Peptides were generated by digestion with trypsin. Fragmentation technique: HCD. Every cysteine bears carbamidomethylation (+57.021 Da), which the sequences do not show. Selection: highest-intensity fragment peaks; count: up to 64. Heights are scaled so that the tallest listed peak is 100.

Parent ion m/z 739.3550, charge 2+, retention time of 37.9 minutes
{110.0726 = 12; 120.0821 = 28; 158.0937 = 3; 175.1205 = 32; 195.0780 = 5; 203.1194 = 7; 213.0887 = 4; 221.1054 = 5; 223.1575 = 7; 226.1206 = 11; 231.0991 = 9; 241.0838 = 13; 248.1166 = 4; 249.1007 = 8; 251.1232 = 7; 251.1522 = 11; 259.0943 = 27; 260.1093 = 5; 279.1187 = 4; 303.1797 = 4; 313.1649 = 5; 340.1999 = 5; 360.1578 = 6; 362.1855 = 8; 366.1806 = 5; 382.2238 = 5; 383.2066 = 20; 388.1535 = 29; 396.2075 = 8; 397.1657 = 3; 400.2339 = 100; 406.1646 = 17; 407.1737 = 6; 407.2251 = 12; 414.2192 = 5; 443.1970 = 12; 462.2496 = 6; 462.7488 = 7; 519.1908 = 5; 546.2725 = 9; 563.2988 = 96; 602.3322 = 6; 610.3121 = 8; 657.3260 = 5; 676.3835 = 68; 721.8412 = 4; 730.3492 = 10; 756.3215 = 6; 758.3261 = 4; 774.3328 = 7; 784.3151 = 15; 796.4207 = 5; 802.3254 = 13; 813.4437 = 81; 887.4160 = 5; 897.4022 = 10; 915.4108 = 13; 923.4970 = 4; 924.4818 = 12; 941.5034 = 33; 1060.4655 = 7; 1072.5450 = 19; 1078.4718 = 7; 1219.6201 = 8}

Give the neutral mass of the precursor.
Neutral mass = 2 × (m/z − 1.00728) = 1476.695 Da.

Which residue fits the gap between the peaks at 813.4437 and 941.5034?
The difference is 128.0597, which corresponds to glutamine (Q), residue mass 128.0586.

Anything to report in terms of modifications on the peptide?
Yes. The peptide carries the following: deamidation on Q2.

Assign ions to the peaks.
175.1205 y1 +R, 303.1797 y2 +Q, 400.2339 y3 +P, 563.2988 y4 +Y, 676.3835 y5 +L, 813.4437 y6 +H, 407.2251 y6++, 941.5034 y7 +Q, 1072.5450 y8 +M, 1219.6201 y9 +F, 610.3121 y9++, 259.0943 b2 +EQ(deam), 406.1646 b3 +F, 802.3254 b6 +MQH, 915.4108 b7 +L, 1078.4718 b8 +Y, 158.0937 y1-NH3, 382.2238 y3-H2O, 383.2066 y3-NH3, 546.2725 y4-NH3, 796.4207 y6-NH3, 924.4818 y7-NH3, 241.0838 b2-H2O, 388.1535 b3-H2O, 519.1908 b4-H2O, 784.3151 b6-H2O, 897.4022 b7-H2O, 1060.4655 b8-H2O, 231.0991 a2, 774.3328 a6, 887.4160 a7, 730.3492 precursor-H2O++, 223.1575 int HL-CO, 226.1206 int PQ, 251.1232 int FM-CO, 251.1522 int HL, 260.1093 int MQ, 279.1187 int FM, 397.1657 int MQH, 414.2192 int HLY, 110.0726 H immonium, 120.0821 F immonium

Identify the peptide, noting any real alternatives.
EQ(deam)FMQHLYPQR [high]

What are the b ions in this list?
b2, b3, b6, b7 and b8.